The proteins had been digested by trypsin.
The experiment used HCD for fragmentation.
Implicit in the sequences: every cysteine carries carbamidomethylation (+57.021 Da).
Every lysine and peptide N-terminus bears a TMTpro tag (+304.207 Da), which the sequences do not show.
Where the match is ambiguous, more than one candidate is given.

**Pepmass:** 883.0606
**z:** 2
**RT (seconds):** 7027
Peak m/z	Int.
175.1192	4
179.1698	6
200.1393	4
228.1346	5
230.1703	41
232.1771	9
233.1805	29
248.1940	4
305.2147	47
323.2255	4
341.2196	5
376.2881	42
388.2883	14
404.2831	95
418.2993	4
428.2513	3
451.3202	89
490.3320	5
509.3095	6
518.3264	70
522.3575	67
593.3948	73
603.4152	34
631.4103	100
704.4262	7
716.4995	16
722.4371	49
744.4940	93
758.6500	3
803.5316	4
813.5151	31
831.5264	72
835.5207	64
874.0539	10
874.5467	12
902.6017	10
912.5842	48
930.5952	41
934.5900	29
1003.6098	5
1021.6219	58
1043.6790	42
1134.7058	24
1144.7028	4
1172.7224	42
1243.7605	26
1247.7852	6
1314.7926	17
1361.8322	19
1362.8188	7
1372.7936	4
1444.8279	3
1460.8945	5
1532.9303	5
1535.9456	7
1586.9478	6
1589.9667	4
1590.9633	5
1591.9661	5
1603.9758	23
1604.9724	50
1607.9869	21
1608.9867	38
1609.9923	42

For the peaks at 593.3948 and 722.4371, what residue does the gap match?
The separation is 129.0423, consistent with glutamate (E) at residue mass 129.0426.

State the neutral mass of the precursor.
1764.107 Da, i.e. (m/z − 1.00728) × 2.

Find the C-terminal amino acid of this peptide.
Lysine, K.

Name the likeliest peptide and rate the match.
- VNLLSVLEAAK	high, 99%

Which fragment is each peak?
| m/z | ion |
|---|---|
| 451.3202 | y1 |
| 522.3575 | y2 |
| 593.3948 | y3 |
| 722.4371 | y4 |
| 835.5207 | y5 |
| 934.5900 | y6 |
| 1021.6219 | y7 |
| 1134.7058 | y8 |
| 1247.7852 | y9 |
| 1361.8322 | y10 |
| 404.2831 | b1 |
| 518.3264 | b2 |
| 631.4103 | b3 |
| 744.4940 | b4 |
| 831.5264 | b5 |
| 930.5952 | b6 |
| 1043.6790 | b7 |
| 1172.7224 | b8 |
| 1243.7605 | b9 |
| 1314.7926 | b10 |
| 704.4262 | y4-H2O |
| 1003.6098 | y7-H2O |
| 813.5151 | b5-H2O |
| 912.5842 | b6-H2O |
| 376.2881 | a1 |
| 490.3320 | a2 |
| 603.4152 | a3 |
| 716.4995 | a4 |
| 803.5316 | a5 |
| 902.6017 | a6 |
| 874.0539 | precursor-H2O++ |
| 874.5467 | precursor-NH3++ |
| 200.1393 | int. NL-CO |
| 228.1346 | int. NL |
| 341.2196 | int. NLL |
| 428.2513 | int. NLLS |
| 305.2147 | whole tag |

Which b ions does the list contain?
b1, b2, b3, b4, b5, b6, b7, b8, b9 and b10.